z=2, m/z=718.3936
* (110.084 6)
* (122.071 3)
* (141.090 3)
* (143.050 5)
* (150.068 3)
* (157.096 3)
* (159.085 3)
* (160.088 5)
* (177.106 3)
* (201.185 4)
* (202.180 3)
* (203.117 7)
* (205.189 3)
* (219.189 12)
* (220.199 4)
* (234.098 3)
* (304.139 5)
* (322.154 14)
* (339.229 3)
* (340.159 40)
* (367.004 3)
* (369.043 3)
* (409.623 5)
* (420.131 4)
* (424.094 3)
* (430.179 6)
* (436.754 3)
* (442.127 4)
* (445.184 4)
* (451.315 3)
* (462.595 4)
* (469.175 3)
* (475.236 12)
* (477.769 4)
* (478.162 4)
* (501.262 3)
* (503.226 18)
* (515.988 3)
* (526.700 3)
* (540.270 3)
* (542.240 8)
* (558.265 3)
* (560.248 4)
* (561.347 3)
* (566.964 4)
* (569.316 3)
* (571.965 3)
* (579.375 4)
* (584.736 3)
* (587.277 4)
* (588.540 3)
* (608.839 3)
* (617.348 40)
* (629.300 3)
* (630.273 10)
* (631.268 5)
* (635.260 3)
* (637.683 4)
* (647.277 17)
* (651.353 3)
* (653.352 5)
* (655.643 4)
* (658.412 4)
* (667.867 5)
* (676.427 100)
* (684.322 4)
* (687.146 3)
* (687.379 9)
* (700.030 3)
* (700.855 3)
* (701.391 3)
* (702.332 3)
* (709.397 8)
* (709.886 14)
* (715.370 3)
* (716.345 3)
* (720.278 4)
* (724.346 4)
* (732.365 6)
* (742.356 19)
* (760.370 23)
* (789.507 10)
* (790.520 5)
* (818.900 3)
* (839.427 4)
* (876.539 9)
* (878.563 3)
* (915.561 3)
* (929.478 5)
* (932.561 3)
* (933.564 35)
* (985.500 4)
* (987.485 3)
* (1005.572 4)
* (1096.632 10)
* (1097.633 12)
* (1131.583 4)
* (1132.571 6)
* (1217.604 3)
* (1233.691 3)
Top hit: no reliable match

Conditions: Source species: Mus musculus. Proteins were proteolysed with trypsin. The instrument used was 5800 TOF/TOF.